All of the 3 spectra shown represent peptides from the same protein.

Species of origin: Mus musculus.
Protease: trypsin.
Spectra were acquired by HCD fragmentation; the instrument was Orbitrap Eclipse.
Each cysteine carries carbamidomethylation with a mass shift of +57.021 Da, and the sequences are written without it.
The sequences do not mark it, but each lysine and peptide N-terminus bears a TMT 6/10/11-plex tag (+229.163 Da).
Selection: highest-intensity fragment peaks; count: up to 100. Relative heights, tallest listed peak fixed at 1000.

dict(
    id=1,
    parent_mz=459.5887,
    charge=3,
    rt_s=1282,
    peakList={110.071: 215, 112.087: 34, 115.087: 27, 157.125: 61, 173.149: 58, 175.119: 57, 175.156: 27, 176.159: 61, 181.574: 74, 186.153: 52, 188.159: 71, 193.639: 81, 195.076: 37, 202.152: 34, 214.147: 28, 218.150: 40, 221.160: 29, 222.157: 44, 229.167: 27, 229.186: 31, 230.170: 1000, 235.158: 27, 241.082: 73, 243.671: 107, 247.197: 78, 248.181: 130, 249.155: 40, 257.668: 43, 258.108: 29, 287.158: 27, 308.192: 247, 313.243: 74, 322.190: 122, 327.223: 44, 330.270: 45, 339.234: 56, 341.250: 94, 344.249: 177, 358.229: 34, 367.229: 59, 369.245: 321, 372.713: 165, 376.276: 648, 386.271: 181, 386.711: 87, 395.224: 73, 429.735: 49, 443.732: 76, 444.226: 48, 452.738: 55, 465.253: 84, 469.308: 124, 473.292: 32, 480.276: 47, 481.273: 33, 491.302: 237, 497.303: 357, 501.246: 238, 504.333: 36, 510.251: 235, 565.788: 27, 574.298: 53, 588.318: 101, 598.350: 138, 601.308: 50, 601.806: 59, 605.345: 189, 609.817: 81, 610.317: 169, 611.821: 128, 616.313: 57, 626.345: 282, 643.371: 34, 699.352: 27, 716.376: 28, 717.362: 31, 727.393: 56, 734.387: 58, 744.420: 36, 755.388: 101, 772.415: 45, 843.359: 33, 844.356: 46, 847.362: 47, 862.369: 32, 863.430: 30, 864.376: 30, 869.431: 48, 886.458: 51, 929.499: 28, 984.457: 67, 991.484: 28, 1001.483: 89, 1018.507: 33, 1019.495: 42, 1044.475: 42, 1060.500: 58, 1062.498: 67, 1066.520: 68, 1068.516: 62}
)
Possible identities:
1) RQEENDK, 99%
Annotation: 230.170 -> whole tag, 376.276 -> y1, 497.303 -> b2-NH3, 626.345 -> b3-NH3, 501.246 -> b6²⁺, 491.302 -> y2, 605.345 -> y3, 386.271 -> b1, 322.190 -> b3²⁺, 755.388 -> b4-NH3, 588.318 -> y3-NH3, 1001.483 -> b6, 386.711 -> b4²⁺, 193.639 -> b1²⁺, 443.732 -> b5²⁺, 984.457 -> b6-NH3, 734.387 -> y4, 886.458 -> b5, 869.431 -> b5-NH3, 772.415 -> b4, 257.668 -> b2²⁺, 249.155 -> b2-NH3²⁺, 744.420 -> a4, 643.371 -> b3, 112.087 -> R-NH3 immonium, 473.292 -> y2-H2O, 717.362 -> y4-NH3, 863.430 -> y5, 991.484 -> y6, 716.376 -> y4-H2O

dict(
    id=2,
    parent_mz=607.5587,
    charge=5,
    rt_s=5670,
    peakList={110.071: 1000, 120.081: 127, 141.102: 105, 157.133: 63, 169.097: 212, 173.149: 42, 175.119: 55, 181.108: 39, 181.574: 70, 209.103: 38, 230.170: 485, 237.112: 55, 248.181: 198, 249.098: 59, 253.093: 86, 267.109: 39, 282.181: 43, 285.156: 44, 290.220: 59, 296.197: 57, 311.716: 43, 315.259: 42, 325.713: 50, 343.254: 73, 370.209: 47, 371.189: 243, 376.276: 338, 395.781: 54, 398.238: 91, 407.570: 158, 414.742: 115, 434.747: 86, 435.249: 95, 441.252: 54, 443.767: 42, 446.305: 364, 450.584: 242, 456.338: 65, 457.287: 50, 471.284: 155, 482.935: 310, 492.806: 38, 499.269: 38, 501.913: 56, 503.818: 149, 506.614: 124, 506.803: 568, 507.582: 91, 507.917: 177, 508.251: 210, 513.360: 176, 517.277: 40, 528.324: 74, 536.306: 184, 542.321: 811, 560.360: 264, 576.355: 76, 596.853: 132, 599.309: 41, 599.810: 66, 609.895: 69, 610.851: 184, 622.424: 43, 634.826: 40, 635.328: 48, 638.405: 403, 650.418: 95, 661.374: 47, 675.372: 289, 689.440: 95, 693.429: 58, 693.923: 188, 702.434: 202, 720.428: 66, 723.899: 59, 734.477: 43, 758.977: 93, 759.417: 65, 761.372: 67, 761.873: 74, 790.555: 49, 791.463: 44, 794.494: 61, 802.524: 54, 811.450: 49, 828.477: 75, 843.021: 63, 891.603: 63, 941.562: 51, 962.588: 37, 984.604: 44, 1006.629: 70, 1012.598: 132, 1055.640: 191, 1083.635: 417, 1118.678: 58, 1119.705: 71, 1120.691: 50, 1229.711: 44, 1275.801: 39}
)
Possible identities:
1) RLEAELAAHEPAIQGVLDTGKK, 98%
Annotation: 110.071 -> H immonium, 542.321 -> b8²⁺, 506.803 -> b7²⁺, 230.170 -> whole tag, 1083.635 -> b8, 638.405 -> y8²⁺, 446.305 -> y4²⁺, 376.276 -> y1, 482.935 -> b11³⁺, 675.372 -> b10²⁺, 560.360 -> y6²⁺, 450.584 -> b10³⁺, 169.097 -> int. PA, 702.434 -> y9²⁺, 1055.640 -> a8, 693.923 -> y9-NH3²⁺, 610.851 -> b9²⁺, 407.570 -> b9³⁺, 471.284 -> b6²⁺, 503.818 -> y5²⁺, 1012.598 -> b7, 506.614 -> b12³⁺, 414.742 -> b5²⁺, 141.102 -> int. PA-CO, 758.977 -> y10²⁺, 398.238 -> int. IQGV, 828.477 -> b5, 1119.705 -> y6, 1006.629 -> y5, 609.895 -> y7²⁺, 759.417 -> b12²⁺, 843.021 -> y12²⁺, 891.603 -> y4, 794.494 -> y11²⁺, 723.899 -> b11²⁺, 249.098 -> int. HE-H2O, 693.429 -> y9-H2O²⁺, 395.781 -> y3²⁺, 941.562 -> b6, 811.450 -> b5-NH3, 790.555 -> y3, 370.209 -> int. AIQG, 984.604 -> a7, 285.156 -> int. QGV, 282.181 -> int. PAI, 267.109 -> int. HE, 1275.801 -> y8, 181.108 -> int. AH-CO, 209.103 -> int. AH

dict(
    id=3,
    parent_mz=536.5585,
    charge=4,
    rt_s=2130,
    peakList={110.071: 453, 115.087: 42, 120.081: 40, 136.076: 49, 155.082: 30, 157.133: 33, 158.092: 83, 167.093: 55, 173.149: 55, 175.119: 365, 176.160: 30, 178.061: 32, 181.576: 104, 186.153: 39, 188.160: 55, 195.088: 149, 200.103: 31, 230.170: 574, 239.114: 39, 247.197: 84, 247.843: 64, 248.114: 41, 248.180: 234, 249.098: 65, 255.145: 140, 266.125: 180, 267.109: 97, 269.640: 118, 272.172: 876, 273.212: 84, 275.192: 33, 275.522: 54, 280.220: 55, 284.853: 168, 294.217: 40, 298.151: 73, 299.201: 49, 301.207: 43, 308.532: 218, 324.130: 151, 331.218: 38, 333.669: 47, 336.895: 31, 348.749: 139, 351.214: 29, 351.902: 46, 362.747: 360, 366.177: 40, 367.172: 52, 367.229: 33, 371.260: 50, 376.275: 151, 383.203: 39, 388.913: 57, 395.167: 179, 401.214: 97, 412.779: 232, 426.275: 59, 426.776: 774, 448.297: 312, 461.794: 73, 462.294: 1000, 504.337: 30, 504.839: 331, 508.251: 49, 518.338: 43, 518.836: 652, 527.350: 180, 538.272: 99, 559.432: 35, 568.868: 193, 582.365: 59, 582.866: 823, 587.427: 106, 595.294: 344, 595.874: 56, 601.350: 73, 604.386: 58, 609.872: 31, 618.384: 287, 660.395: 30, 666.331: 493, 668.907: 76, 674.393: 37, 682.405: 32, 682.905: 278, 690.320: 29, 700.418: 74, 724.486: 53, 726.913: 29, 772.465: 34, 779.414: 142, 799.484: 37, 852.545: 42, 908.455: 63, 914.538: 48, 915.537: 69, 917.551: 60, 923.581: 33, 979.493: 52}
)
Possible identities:
1) KHQALQAEIAGHEPR, 99%
Annotation: 462.294 -> b4²⁺, 272.172 -> y2, 582.866 -> b6²⁺, 426.776 -> b3²⁺, 518.836 -> b5²⁺, 230.170 -> whole tag, 666.331 -> y6, 110.071 -> H immonium, 175.119 -> y1, 362.747 -> b2²⁺, 595.294 -> y5, 618.384 -> b7²⁺, 682.905 -> b8²⁺, 308.532 -> b4³⁺, 266.125 -> int. HQ, 395.167 -> int. AGHE, 284.853 -> b3³⁺, 324.130 -> int. GHE, 195.088 -> int. GH, 779.414 -> y7, 255.145 -> y2-NH3, 269.640 -> y4²⁺, 587.427 -> b1, 538.272 -> y4, 267.109 -> int. HE, 401.214 -> y3, 158.092 -> y1-NH3, 298.151 -> y5²⁺, 249.098 -> int. HE-H2O, 908.455 -> y8, 388.913 -> b6³⁺, 167.093 -> int. GH-CO, 724.486 -> b2, 979.493 -> y9, 333.669 -> y6²⁺, 852.545 -> b3, 294.217 -> b1²⁺, 239.114 -> int. HE-CO, 383.203 -> y3-H2O, 674.393 -> b8-NH3²⁺, 559.432 -> a1, 923.581 -> b4, 200.103 -> int. QA, 609.872 -> b7-NH3²⁺

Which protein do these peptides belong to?
Spectrin alpha chain, non-erythrocytic 1 (Sptan1, P16546).